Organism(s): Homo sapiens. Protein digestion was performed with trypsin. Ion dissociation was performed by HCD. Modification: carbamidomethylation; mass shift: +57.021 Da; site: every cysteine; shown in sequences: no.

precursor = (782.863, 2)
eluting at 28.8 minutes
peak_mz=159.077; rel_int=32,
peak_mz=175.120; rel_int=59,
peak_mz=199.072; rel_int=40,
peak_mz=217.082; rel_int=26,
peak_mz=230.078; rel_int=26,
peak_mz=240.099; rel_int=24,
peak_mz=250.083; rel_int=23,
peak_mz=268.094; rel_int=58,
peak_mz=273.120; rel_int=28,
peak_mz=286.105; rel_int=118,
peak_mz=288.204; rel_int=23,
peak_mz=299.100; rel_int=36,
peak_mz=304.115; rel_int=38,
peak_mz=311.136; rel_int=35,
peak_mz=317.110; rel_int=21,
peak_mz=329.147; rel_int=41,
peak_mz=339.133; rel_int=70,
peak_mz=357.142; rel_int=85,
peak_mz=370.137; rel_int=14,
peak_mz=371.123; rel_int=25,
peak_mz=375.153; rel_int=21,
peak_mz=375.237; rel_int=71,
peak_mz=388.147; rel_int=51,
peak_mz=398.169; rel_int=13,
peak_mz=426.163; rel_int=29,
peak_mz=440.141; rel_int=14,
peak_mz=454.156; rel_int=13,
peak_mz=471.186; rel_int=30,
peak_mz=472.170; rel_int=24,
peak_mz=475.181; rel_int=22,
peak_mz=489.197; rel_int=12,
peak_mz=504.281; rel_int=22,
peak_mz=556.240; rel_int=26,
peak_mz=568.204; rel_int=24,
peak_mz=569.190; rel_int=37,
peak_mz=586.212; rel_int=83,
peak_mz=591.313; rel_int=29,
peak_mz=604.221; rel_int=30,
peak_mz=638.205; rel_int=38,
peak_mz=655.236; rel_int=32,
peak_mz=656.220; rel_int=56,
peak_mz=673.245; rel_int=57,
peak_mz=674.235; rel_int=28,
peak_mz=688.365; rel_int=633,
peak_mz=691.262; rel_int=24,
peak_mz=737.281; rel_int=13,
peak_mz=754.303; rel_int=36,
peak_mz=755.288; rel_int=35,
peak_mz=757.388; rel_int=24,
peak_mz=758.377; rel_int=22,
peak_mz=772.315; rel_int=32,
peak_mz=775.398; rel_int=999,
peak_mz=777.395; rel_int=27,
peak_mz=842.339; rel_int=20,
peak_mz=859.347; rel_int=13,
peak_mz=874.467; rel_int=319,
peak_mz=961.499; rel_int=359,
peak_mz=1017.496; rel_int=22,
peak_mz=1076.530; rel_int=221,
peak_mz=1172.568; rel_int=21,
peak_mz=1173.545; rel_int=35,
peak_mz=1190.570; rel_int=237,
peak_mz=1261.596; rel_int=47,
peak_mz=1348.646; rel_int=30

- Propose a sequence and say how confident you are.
  ESSANN[Deamidated]SVSPSESLR
Confidence in the match: secure

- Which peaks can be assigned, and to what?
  {"775.398": "y7", "688.365": "y6", "961.499": "y9", "874.467": "y8", "1190.570": "y11", "1076.530": "y10", "286.105": "b3-H2O", "357.142": "b4-H2O", "586.212": "b6-H2O", "375.237": "y3", "175.120": "y1", "673.245": "b7-H2O", "388.147": "int(SANN[Deamidated])", "199.072": "b2-H2O", "304.115": "b3", "299.100": "int(NN[Deamidated]S-H2O)", "1173.545": "y11-NH3", "772.315": "b8-H2O", "159.077": "int(SA)", "1348.646": "y13", "604.221": "b6", "471.186": "b5-H2O", "591.313": "y5", "273.120": "int(SAN)", "674.235": "b7-NH3", "217.082": "b2", "230.078": "int(NN[Deamidated])", "757.388": "y7-H2O", "691.262": "b7", "472.170": "b5-NH3", "288.204": "y2", "758.377": "y7-NH3", "504.281": "y4", "375.153": "b4", "317.110": "int(NN[Deamidated]S)", "1172.568": "y11-H2O", "859.347": "b9-H2O", "489.197": "b5"}

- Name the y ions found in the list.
  y1, y2, y3, y4, y5, y6, y7, y8, y9, y10, y11 and y13.

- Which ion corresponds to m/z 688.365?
  The peak at m/z 688.365 is the ion y6, which here means the last 6 residues (PSESLR), charge 1+.

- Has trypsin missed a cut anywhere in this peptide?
  No missed cleavages.